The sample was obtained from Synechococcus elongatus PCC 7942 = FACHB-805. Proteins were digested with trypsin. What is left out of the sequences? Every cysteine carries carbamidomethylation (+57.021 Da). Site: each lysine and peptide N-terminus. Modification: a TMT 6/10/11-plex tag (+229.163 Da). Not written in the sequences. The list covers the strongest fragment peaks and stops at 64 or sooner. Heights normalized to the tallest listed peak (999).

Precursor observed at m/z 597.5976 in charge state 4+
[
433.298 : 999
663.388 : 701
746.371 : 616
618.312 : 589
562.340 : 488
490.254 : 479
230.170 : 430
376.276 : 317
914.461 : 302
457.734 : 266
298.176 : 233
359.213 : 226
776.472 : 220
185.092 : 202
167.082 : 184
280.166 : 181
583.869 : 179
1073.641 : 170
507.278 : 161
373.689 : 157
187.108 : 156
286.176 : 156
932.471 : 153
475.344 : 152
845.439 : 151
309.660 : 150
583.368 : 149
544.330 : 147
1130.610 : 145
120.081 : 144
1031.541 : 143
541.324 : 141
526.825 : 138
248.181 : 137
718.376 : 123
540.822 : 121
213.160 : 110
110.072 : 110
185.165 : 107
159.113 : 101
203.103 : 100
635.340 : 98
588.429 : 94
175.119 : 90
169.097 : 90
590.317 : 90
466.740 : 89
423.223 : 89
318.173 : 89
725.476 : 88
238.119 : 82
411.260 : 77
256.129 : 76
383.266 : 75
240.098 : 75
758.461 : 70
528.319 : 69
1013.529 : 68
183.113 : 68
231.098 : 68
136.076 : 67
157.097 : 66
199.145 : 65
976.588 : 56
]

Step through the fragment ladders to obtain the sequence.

Precursor: m/z 597.5976; charge: 4+; neutral mass: 2386.361 Da.

y ladder, read from the C-terminal end, beginning with water plus a proton (19.018):
y1 376.276: +357.258 = K(+229.16)
y2 433.298: +57.022 = G
y3 562.340: +129.042 = E
y4 663.388: +101.048 = T
y5 776.472: +113.084 = L/I
y7 976.588: +200.116 = possibly L/I + S, or T + V
y8 1073.641: +97.053 = P
From: last y ion; to: whole peptide (MH+); difference: 1313.73 = a gap (residues unknown)

b ladder from the N-terminus, baseline proton = 1.007:
b1 359.213: +358.206 = E with the terminal +229.16
b2 490.254: +131.041 = M
b3 618.312: +128.058 = Q
b4 746.371: +128.059 = Q
b5 845.439: +99.068 = V
b6 932.471: +87.032 = S
b7 1031.541: +99.070 = V
b8 1130.610: +99.069 = V

Joining the ladders at b 1130.610 and y 1073.641: 184.12 = possibly A + L/I

From these steps alone: EMQQVSVV<gap 184.12>P<gap 200.116>LTEGK. L stands for leucine or isoleucine, which have the same mass.

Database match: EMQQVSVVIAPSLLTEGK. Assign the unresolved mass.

184.12: IA, 184.121 by calculation
200.116: SL, 200.116 by calculation
The peptide's calculated mass is 2386.355 Da.

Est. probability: 99%
Ions assigned: 157.10 is internal PS-28, 159.11 is internal VS-28, 167.08 is internal PS-18, 169.10 is internal AP, 185.09 is internal PS, 185.17 is internal VI-28, 187.11 is internal VS, 199.15 is internal VV, 203.10 is internal TE-28, 213.16 is internal VI, 230.17 is whole tag, 231.10 is internal TE, 238.12 is internal APS-18, 256.13 is internal APS, 280.17 is internal PSL-18, 286.18 is internal VSV, 298.18 is internal PSL, 359.21 is b1, 376.28 is y1, 383.27 is internal VVIA, 411.26 is internal PSLL, 433.30 is y2, 490.25 is b2, 528.32 is y8-18^2+, 544.33 is y3-18, 562.34 is y3, 590.32 is a3, 618.31 is b3, 663.39 is y4, 718.38 is a4, 746.37 is b4, 758.46 is y5-18, 776.47 is y5, 845.44 is b5, 914.46 is b6-18, 932.47 is b6, 976.59 is y7, 1013.53 is b7-18, 1031.54 is b7, 1073.64 is y8, 1130.61 is b8